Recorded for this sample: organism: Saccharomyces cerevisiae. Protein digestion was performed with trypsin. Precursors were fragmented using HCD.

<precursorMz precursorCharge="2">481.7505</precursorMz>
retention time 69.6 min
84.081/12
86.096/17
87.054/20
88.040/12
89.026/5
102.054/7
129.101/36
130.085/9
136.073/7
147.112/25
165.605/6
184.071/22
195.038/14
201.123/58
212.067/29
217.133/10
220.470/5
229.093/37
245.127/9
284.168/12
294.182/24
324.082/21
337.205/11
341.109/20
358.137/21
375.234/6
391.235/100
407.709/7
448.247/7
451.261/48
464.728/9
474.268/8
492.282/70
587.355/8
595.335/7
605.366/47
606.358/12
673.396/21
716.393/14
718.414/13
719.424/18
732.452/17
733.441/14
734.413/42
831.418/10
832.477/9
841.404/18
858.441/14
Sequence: NNEITPFK (confidence 0.99)
Precursor error: -0.5 ppm
Explained intensity: 59%
Cleavages seen: 6 of 7
Precursor neutral mass: 961.486 Da
Residues the ladder does not order: none
Labelled peaks: 84.081 [K-NH3 immonium], 86.096 [L/I immonium], 87.054 [a1+], 102.054 [E immonium], 129.101 [y1-H2O+], 130.085 [y1-NH3+], 147.112 [y1+], 212.067 [b2-NH3+], 217.133 [int PF-CO], 229.093 [b2+], 245.127 [int PF], 294.182 [y2+], 341.109 [b3-NH3+], 358.137 [b3+], 391.235 [y3+], 474.268 [y4-H2O+], 492.282 [y4+], 587.355 [y5-H2O+], 605.366 [y5+], 716.393 [y6-H2O+], 734.413 [y6+], 831.418 [y7-NH3+]